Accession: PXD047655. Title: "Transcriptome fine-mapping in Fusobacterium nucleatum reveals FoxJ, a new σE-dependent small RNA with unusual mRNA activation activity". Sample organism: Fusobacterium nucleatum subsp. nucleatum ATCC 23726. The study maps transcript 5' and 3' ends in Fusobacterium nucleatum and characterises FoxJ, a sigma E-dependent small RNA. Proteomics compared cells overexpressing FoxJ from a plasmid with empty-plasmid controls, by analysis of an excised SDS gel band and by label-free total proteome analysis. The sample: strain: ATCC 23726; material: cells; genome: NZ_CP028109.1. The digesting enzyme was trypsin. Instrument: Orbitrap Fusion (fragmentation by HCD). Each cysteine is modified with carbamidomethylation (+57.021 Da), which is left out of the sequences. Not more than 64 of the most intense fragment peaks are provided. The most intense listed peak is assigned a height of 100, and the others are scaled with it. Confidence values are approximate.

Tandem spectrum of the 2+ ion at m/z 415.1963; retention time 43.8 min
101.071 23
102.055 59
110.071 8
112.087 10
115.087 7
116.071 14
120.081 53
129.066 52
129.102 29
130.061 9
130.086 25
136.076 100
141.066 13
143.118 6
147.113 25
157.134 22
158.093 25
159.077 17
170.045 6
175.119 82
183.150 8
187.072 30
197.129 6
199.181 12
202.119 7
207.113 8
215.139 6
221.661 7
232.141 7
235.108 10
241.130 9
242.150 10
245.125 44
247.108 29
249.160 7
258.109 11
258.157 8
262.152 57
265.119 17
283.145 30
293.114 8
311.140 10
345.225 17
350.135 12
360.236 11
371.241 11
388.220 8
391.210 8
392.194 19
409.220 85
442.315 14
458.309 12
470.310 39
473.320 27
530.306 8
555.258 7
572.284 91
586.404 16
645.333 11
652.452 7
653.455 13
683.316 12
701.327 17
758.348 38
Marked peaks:
| m/z | ion |
|---|---|
| 175.119 | y1 |
| 262.152 | y2 |
| 409.220 | y3 |
| 572.284 | y4 |
| 701.327 | y5 |
| 758.348 | y6 |
| 129.066 | b2 |
| 258.109 | b3 |
| 158.093 | y1-17 |
| 245.125 | y2-17 |
| 391.210 | y3-18 |
| 392.194 | y3-17 |
| 555.258 | y4-17 |
| 683.316 | y5-18 |
| 101.071 | a2 |
| 159.077 | internal GE-28 |
| 187.072 | internal GE |
| 207.113 | internal FS-28 |
| 235.108 | internal FS |
| 265.119 | internal EY-28 |
| 283.145 | internal YF-28 |
| 293.114 | internal EY |
| 311.140 | internal YF |
| 350.135 | internal GEY |
| 102.055 | Imm-E |
| 112.087 | Imm-R-17 |
| 120.081 | Imm-F |
| 136.076 | Imm-Y |
Ranked matches:
  AGEYFSR (confidence 99%)
PTMs: none
Calculated mass: 828.3766 Da
Explained intensity: 66%
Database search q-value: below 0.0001
Likely interfering peptide: AGLIIGRK [z=2] - y1 147.113, b3 242.150, y3 360.236, y4 473.320, y5 586.404